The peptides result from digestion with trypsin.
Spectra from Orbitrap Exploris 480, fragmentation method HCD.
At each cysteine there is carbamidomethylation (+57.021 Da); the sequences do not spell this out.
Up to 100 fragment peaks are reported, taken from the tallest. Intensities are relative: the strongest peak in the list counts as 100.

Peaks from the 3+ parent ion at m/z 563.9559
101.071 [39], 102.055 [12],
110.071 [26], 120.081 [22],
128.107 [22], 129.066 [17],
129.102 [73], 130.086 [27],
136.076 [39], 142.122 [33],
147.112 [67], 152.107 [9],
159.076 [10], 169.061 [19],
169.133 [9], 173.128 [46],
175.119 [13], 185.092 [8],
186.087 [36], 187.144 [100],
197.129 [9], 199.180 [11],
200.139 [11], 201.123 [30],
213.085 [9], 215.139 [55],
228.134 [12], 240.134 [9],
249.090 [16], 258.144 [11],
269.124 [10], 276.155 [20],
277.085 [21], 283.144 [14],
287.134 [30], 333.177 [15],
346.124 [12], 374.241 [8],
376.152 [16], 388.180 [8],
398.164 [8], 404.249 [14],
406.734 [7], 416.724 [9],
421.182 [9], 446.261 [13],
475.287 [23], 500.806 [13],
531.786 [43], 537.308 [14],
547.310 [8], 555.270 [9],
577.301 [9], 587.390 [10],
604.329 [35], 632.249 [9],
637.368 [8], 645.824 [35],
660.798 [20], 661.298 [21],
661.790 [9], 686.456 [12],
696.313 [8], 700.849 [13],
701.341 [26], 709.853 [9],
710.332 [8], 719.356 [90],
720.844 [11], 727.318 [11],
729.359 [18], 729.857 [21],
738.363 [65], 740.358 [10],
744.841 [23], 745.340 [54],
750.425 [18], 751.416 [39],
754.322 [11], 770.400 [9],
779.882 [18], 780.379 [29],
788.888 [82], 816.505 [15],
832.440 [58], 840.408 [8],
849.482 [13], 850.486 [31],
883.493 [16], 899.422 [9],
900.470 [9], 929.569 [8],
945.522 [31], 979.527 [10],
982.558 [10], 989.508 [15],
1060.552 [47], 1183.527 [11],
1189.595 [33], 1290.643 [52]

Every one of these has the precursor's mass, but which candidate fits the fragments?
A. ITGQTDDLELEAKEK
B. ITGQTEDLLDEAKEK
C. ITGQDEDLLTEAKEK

The answer is B, ITGQTEDLLDEAKEK. Matching b and y ions: 12 for A, 18 for B and 11 for C.

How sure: 0.99
Matched peaks: 101.071 [Imm-Q] | 102.055 [Imm-E] | 129.102 [y1-H2O] | 130.086 [y1-NH3] | 147.112 [y1] | 159.076 [internal-TG] | 186.087 [internal-GQ] | 187.144 [a2] | 197.129 [b2-H2O] | 200.139 [internal-AK] | 215.139 [b2] | 258.144 [y2-H2O] | 269.124 [internal-TGQ-H2O] | 276.155 [y2] | 287.134 [internal-TGQ] | 346.124 [internal-TED] | 388.180 [internal-TGQT] | 404.249 [y3] | 416.724 [y7++] | 475.287 [y4] | 604.329 [y5] | 645.824 [y11++] | 700.849 [y12-H2O++] | 701.341 [y6-H2O] | 709.853 [y12++] | 719.356 [y6] | 727.318 [b7-H2O] | 729.359 [y13-H2O++] | 729.857 [y13-NH3++] | 738.363 [y13++] | 745.340 [b7] | 779.882 [y14-H2O++] | 780.379 [y14-NH3++] | 788.888 [y14++] | 832.440 [y7] | 840.408 [b8-H2O] | 945.522 [y8] | 1060.552 [y9] | 1189.595 [y10] | 1290.643 [y11]
Probably co-isolated: GAADKVVELVK, 2+, precursor 564.83. Ions: 129.066 [b2] | 770.400 [b8] | 883.493 [b9] | 929.569 [y8] | 982.558 [b10]